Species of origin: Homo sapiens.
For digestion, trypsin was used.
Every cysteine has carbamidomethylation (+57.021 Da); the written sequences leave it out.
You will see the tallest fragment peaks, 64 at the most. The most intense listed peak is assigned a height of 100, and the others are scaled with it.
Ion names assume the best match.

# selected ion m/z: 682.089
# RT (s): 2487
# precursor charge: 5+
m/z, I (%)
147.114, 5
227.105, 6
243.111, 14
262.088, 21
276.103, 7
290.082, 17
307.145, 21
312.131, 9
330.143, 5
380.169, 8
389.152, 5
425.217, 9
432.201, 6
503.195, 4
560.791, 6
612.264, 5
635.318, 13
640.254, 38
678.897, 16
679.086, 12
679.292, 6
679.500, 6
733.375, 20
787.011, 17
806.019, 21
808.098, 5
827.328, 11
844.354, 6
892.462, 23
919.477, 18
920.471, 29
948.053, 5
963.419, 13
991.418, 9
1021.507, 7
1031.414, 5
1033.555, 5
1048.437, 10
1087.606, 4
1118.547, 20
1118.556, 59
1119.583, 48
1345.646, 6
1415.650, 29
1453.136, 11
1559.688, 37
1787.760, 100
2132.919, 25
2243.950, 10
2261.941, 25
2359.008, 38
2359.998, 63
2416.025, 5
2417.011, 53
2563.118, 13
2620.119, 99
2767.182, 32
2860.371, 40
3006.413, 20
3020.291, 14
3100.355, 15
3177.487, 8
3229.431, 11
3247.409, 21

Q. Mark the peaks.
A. 147.114 y1 +K; 307.145 y2 +C; 635.318 y5 +SLQ; 892.462 y8 +GSL; 1021.507 y9 +E; 1118.547 y10 +P; 1415.650 y12 +CH; 1787.760 y15 +PCD; 2132.919 y18 +GCK; 2261.941 y19 +E; 2359.008 y20 +P; 787.011 y20+++; 2416.025 y21 +G; 806.019 y21+++; 2563.118 y22 +F; 2620.119 y23 +G; 2767.182 y24 +F; 290.082 b2 +CE; 389.152 b3 +V; 503.195 b4 +N; 640.254 b5 +H; 844.354 b7 +FG; 991.418 b8 +F; 1048.437 b9 +G; 2243.950 y19-H2O; 3100.355 y27-NH3; 827.328 b7-NH3; 1031.414 b9-NH3; 262.088 a2; 963.419 a8; 227.105 internal-PE; 2359.998 y20 M+1

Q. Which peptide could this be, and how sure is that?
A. CEVNHFGFGPEGCKPCDCHPEGSLSLQCK [99%]

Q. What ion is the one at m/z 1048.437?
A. That peak, m/z 1048.437, is b9: the first 9 residues (CEVNHFGFG), charge 1+.

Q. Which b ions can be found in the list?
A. b2, b3, b4, b5, b7, b8 and b9.